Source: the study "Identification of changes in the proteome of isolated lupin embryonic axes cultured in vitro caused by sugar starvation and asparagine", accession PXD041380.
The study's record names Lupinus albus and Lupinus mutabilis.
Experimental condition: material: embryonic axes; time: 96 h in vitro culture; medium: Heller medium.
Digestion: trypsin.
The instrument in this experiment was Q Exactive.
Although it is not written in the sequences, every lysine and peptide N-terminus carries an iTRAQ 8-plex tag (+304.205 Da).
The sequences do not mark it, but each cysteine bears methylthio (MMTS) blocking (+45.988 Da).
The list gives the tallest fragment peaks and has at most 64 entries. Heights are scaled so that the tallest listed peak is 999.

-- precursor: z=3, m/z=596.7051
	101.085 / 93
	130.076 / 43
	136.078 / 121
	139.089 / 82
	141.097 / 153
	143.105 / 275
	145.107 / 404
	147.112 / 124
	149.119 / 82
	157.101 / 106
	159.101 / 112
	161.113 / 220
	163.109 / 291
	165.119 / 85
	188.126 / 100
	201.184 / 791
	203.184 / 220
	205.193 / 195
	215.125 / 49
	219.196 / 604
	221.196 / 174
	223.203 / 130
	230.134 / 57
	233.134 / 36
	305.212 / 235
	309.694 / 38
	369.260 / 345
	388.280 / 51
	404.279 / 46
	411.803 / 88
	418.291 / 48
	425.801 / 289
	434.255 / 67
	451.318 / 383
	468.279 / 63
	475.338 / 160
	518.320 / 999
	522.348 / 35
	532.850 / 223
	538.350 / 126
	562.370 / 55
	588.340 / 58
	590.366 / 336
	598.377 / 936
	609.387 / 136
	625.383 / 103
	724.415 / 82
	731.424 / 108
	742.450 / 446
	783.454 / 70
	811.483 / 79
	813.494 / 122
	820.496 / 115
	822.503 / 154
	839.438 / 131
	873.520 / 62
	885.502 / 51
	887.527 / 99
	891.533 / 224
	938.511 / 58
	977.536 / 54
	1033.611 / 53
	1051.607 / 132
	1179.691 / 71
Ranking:
* KLVDDASK (0.99)
Monoisotopic mass: 1787.0921 Da; Error: +0.8 ppm; Bond coverage: 7 of 7; Measured neutral mass: 1787.093 Da; Order not fixed by the main ion series: none
Annotation: tag ion (305.212); b1(2+) (369.260); b2(2+) (425.801); y1 (451.318); b3(2+) (475.338); b4(2+) (532.850); y2 (538.350); b5(2+) (590.366); y3 (609.387); y4 (724.415); y5 (839.438); y6 (938.511)